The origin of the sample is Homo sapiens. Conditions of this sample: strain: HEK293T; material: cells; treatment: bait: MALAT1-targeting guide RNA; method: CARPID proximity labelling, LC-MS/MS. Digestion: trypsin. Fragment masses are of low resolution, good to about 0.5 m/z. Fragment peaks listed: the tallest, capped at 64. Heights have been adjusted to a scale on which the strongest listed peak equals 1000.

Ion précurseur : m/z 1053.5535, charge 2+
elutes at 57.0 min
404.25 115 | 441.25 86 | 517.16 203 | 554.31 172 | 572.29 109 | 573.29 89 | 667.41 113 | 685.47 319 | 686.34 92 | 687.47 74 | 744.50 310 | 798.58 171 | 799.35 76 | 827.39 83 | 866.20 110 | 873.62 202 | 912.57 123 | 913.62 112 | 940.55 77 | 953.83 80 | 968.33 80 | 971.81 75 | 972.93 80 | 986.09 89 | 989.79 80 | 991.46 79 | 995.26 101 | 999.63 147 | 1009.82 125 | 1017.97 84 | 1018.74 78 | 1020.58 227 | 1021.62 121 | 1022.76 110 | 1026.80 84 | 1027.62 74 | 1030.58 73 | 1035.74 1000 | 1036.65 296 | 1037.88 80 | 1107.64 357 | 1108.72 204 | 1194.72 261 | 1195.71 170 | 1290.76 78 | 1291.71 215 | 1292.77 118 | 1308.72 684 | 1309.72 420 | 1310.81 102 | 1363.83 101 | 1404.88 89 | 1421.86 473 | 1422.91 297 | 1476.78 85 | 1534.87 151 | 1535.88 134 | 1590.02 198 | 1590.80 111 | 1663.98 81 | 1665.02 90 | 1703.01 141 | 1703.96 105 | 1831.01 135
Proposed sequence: ISELEIINSSFENILQEK
Est. probability: 99%
Other possibilities: none
Mods: none; Calculated mass: 2105.0892 Da; Error: +1.5 ppm; Matched intensity: 64%; Bonds covered: 14 of 17; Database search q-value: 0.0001; Species: Homo sapiens; Observed mass: 2105.092 Da
Matched peaks:
y11	1308.72
y12	1421.86
y11 M+1	1309.72
y9	1107.64
b6	685.47
y6	744.50
y12 M+1	1422.91
y10	1194.72
y8	1020.58
y11-NH3	1291.71
y9 M+1	1108.72
y7	873.62
b14	1590.02
b5-H2O or y9 2+	554.31
b7	798.58
y10 M+1	1195.71
y13	1534.87
b9	999.63
b15	1703.01
b16	1831.01
y13 M+1	1535.88
b8	912.57
y8 M+1	1021.62
y11-NH3 M+1	1292.77
y3	404.25
b6-H2O	667.41
b5	572.29
b15 M+1	1703.96
b6 M+1	686.34
y14 M+1	1665.02
y12-NH3	1404.88
b13	1476.78
y14	1663.98
y16 2+	953.83
y11-H2O	1290.76